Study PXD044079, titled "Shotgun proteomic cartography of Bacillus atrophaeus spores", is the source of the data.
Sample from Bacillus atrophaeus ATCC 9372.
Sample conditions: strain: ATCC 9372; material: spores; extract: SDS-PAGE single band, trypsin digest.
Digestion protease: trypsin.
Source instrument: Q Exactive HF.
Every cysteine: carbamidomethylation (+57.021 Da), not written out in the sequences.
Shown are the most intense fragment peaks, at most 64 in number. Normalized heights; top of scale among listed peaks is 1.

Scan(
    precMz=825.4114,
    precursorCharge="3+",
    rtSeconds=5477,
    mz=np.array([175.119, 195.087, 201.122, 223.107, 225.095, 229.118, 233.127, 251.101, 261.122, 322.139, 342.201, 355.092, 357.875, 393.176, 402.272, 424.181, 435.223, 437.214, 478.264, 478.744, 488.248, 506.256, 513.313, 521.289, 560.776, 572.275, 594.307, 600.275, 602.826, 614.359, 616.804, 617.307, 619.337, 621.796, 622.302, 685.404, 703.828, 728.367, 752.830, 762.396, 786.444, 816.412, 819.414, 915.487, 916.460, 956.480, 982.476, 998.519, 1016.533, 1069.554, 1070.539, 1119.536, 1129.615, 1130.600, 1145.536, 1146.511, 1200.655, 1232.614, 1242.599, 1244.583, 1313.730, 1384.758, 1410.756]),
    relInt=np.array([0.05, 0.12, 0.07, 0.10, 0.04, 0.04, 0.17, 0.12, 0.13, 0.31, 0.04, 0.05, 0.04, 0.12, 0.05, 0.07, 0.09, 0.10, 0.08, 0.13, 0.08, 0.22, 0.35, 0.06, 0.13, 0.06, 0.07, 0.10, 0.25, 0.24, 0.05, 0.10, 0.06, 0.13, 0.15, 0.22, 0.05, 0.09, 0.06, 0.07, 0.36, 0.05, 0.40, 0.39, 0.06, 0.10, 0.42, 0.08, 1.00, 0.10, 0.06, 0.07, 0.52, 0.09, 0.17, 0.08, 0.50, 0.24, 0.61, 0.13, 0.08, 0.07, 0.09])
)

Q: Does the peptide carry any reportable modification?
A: Nope.

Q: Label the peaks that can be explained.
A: 195.087: b2, 342.201: int(LDI), 402.272: y4, 437.214: b4, 478.744: b8^2, 600.275: b5, 621.796: y12^2, 622.302: y12^2+i, 728.367: b6, 762.396: y8, 819.414: y9, 956.480: b8, 982.476: y10, 1069.554: b9, 1145.536: y11, 1232.614: b10, 1242.599: y12

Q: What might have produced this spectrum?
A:
* HGIEYKLDIYPYYGSDASAAIK, probability 99%

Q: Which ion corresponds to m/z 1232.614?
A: The identity of the m/z 1232.614 peak is b10: the first 10 residues (HGIEYKLDIY), charge 1+.

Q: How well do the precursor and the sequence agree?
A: The calculated m/z equals 825.4128; accordingly, the error equals -1.7 ppm.

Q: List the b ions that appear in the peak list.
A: b2, b4, b5, b6, b8, b9 and b10.

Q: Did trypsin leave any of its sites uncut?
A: 1: after K6.